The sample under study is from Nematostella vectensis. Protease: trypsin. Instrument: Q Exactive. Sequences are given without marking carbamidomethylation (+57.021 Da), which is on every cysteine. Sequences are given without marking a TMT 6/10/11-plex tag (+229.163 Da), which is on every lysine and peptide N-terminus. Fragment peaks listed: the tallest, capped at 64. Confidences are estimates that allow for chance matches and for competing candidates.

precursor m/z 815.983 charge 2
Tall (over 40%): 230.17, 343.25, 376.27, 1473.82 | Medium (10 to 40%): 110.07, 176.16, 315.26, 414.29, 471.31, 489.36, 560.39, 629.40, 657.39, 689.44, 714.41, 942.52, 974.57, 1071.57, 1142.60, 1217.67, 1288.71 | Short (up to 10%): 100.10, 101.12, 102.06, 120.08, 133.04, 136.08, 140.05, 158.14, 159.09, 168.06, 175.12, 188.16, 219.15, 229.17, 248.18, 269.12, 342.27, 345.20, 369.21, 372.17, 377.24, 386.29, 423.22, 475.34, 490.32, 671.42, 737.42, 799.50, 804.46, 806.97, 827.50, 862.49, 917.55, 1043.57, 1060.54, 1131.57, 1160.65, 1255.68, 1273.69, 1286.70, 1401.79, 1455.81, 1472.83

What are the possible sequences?
IAGWGLDEALK (prob. 99%)

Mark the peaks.
imm E 102.06; imm W 159.09; whole tag 230.17; a1 315.26; b1 343.25; AGWG internal 372.17; y1 376.27; a2 386.29; b2 414.29; b3 471.31; y2 489.36; y3 560.39; a4 629.40; b4 657.39; y4-H2O 671.42; y4 689.44; b5 714.41; a6 799.50; y5 804.46; precursor-H2O²⁺ 806.97; b6 827.50; y6 917.55; b7 942.52; y7 974.57; a8 1043.57; b8 1071.57; b9 1142.60; y8 1160.65; y9 1217.67; b10 1255.68; y10 1288.71

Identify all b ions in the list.
b1, b2, b3, b4, b5, b6, b7, b8, b9 and b10.

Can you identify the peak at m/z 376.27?
That's y1 at m/z 376.27, in other words the last residue (K), charge 1+.